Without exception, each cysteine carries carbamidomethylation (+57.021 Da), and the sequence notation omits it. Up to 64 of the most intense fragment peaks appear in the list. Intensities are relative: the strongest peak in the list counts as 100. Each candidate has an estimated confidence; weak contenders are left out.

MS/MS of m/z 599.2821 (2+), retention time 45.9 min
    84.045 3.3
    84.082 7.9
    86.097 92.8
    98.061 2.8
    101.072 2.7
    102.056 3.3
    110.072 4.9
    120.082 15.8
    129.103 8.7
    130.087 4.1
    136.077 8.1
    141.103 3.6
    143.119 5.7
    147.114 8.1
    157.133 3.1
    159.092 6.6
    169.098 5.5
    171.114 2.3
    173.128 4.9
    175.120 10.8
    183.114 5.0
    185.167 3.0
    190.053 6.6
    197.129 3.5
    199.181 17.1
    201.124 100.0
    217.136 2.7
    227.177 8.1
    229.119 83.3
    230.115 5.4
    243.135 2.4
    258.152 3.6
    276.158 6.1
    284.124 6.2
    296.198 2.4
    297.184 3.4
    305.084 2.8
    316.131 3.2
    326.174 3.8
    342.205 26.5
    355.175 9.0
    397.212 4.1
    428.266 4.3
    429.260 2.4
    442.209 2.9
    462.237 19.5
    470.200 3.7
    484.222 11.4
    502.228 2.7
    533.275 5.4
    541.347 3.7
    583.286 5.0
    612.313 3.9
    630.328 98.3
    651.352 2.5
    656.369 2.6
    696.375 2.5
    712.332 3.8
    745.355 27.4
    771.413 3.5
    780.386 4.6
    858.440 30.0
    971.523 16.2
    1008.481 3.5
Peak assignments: 86.097: Imm-L/I, 175.120: y1, 136.077: Imm-Y, 190.053: b1, 780.386: y6, 326.174: y5^2, 1008.481: y8, 102.056: Imm-E, 84.045: Imm-E-H2O, 305.084: b2, 651.352: y5
Possible identities:
* [Acetyl]-M[Oxidation]DIEAYLER, probability 95%
Modifications: acetylation on the N-terminus and oxidation on M1
Formula: C51H80N12O19S
Monoisotopic mass: 1196.5383 Da
Precursor error: +9.4 ppm
Share of listed intensity explained: 18%
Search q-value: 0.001
Protein: Arylamine N-acetyltransferase 1 (NAT1, P18440)
Location: 1-9
Protein's organism: Homo sapiens
Neutral mass: 1196.550 Da
Order not shown by the fragments: A5-E8

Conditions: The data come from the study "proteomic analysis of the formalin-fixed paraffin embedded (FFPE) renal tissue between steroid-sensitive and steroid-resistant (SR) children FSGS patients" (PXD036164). Taxonomy: Homo sapiens. Pediatric focal segmental glomerulosclerosis patients were compared by steroid response to find proteins and pathways linked to steroid resistance. Formalin-fixed paraffin-embedded renal biopsies from steroid-sensitive and steroid-resistant patients were profiled by label-free LC-MS/MS proteomics. Recorded for this sample: material: kidney biopsy, formalin-fixed paraffin-embedded; clinical group: focal segmental glomerulosclerosis (children). Enzyme: trypsin. The measurements used Q Exactive HF as the mass spectrometer and HCD for fragmentation.